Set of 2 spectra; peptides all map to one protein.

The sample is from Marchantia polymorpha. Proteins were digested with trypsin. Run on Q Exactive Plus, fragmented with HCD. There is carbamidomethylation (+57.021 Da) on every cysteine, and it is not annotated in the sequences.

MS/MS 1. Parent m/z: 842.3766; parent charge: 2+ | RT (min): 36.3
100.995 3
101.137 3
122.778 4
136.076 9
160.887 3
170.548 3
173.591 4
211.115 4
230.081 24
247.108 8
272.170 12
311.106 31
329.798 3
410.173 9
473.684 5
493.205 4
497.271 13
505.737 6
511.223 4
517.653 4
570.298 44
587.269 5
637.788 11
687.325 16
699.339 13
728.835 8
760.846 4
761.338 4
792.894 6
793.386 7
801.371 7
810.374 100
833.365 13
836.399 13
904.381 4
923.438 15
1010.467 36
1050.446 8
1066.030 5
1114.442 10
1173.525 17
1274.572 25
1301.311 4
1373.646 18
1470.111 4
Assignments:
272.170	y2+ +PR
570.298	y5+ +PSN
699.339	y6+ +E
836.399	y7+ +H
923.438	y8+ +S
1010.467	y9+ +S
505.737	y9++
1173.525	y10+ +Y
587.269	y10++
1274.572	y11+ +T
637.788	y11++
1373.646	y12+ +V
687.325	y12++
760.846	y13++ +M[Oxidation]
311.106	b2+ +YM[Oxidation]
410.173	b3+ +V
511.223	b4+ +T
493.205	b8++
1114.442	b9+ +E
247.108	b2-CH4SO+
1050.446	b9-CH4SO+
810.374	p-CH4SO++
833.365	p-H2O++
136.076	immonium Y
Ranking:
- YM[Oxidation]VTYSSHEPSNPR | confident, 99%

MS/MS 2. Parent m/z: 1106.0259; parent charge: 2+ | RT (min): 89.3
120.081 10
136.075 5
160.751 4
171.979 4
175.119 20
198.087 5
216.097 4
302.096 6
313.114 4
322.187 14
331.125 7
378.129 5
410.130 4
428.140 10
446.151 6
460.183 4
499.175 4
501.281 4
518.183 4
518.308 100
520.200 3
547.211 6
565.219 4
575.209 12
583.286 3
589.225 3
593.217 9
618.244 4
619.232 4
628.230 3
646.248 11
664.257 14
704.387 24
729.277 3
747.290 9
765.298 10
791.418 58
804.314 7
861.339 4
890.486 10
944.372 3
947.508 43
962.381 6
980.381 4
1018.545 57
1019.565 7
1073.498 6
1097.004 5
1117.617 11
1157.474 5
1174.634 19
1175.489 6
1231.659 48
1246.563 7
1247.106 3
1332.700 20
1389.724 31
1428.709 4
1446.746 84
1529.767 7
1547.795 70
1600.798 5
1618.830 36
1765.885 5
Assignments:
175.119	y1+ +R
322.187	y2+ +F
518.308	y4+ +PV
704.387	y5+ +W
791.418	y6+ +S
890.486	y7+ +V
947.508	y8+ +G
1018.545	y9+ +A
1117.617	y10+ +V
1174.634	y11+ +G
1231.659	y12+ +G
1332.700	y13+ +T
1389.724	y14+ +G
1446.746	y15+ +G
1547.795	y16+ +T
1618.830	y17+ +A
1765.885	y18+ +F
216.097	b3+ +GSA
331.125	b4+ +D
446.151	b5+ +D
593.217	b6+ +F
664.257	b7+ +A
765.298	b8+ +T
501.281	y4-NH3+
198.087	b3-H2O+
313.114	b4-H2O+
428.140	b5-H2O+
575.209	b6-H2O+
646.248	b7-H2O+
747.290	b8-H2O+
804.314	b9-H2O+
861.339	b10-H2O+
962.381	b11-H2O+
1175.489	b14-H2O+
302.096	internal ADD
378.129	internal DDF
120.081	immonium F
Ranking:
- GSADDFATGGTGGVAGVSWPVFR | confident, 99%

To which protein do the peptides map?
Eukaryotic translation initiation factor 3 subunit B (AXG93_2646s1190, A0A176W7B0).

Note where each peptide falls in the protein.
YMVTYSSHEPSNPR (277-290), GSADDFATGGTGGVAGVSWPVFR (313-335).

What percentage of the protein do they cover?
They cover 5% of the protein, 37 of its 740 residues.